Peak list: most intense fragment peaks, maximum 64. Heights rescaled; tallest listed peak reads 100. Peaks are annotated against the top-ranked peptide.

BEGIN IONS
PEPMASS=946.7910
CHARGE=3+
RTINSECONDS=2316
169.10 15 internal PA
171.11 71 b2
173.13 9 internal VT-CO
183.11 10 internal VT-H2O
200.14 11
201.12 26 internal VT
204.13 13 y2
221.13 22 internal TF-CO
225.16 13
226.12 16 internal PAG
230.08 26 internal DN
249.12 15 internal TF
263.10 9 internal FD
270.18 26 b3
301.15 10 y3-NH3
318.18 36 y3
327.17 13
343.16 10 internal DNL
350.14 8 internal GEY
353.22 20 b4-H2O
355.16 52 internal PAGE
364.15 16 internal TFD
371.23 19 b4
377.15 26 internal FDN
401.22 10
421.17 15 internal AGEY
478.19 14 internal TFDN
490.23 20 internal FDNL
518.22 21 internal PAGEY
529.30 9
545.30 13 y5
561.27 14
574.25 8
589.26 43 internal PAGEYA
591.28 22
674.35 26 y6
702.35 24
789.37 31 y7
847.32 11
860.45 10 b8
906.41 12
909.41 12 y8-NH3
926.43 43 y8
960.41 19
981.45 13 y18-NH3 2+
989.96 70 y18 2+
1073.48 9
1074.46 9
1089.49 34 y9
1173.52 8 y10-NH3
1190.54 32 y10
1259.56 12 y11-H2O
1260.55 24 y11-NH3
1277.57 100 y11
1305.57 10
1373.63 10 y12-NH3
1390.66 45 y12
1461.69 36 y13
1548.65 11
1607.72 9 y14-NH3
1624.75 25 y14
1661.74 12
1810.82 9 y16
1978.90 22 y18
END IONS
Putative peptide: AVVTFDNLPAGEYAISTYHDENINGK, 99%
PTMs: none
Elemental formula: C126H188N32O43
Error: +0.1 ppm
Bonds covered: 17 of 25
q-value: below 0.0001
Protein's organism: Flavobacterium johnsoniae
Order taken from the database: A1-V2, F5-L8, P9-A10, G11-E12, N22-I23, G25-K26

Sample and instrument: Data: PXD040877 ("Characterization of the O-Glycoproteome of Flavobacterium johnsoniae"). The biological material was derived from Flavobacterium johnsoniae UW101. Sample conditions: strain: UW101; extract: SDS-PAGE gel bands, trypsin digest. The enzyme used for digestion was trypsin. Acquisition instrument: Orbitrap Fusion Lumos.